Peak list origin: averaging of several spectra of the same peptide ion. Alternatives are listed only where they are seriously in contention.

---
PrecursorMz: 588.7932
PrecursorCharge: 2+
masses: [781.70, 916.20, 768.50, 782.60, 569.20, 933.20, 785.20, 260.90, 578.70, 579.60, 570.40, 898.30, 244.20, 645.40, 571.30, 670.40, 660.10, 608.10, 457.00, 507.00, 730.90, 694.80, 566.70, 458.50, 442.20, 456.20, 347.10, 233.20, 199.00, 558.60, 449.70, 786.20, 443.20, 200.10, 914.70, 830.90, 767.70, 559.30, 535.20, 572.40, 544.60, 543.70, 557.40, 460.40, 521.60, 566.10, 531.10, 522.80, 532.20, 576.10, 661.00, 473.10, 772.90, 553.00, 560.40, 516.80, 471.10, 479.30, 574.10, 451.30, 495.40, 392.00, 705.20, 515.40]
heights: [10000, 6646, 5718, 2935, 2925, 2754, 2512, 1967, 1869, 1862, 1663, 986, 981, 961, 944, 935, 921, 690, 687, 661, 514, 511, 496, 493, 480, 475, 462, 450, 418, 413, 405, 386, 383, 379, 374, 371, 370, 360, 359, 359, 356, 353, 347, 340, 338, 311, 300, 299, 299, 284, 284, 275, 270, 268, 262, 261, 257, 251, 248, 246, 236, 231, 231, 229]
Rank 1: IFMDTPPMPK (0.99)
Formula: C54H85N11O14S2
Calculated monoisotopic mass: 1175.5719 Da
Intensity explained: 34%
Cleavages seen: 6 of 9
Matched peaks: 244.20 y2 | 260.90 b2 | 392.00 b3 | 507.00 b4 | 569.20 y5 | 608.10 b5 | 670.40 y6 | 705.20 b6 | 785.20 y7 | 786.20 y7 iso1 | 898.30 y8-18 | 916.20 y8 | 933.20 b8

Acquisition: Origin (species): Schizosaccharomyces pombe. Peptide fragmentation: CID. MS2 resolution: low (0.5 m/z tolerance).